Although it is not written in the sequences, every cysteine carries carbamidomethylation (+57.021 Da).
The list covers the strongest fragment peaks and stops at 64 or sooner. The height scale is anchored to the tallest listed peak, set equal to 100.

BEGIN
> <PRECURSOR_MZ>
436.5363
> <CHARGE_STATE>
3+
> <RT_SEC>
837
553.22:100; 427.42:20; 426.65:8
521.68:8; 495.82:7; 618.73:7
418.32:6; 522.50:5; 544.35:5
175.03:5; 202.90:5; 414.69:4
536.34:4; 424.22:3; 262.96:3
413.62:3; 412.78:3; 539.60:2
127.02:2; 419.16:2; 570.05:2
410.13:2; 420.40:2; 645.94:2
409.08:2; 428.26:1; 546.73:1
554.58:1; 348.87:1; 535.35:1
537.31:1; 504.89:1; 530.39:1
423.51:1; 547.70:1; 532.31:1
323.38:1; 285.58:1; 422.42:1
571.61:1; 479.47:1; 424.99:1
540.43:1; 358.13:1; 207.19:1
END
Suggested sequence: AMDSNDLEKER
How sure: 90%
Other contenders: none in contention
Error: +3.6 ppm
Bond coverage: 3 of 10
Precursor neutral mass: 1306.587 Da
Annotation: 495.82: y8++, 553.22: y9++, 618.73: y10++

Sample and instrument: Sample from Trichococcus patagoniensis. Sample details: strain: DSM 18806T; material: cells; treatment: growth at 30 °C; extract: French press lysate, in-gel tryptic digest; fraction: gel slice d. Digestion was done with trypsin. Spectra were recorded on LTQ Orbitrap using CID fragmentation. Fragment masses are of low resolution, good to about 0.5 m/z.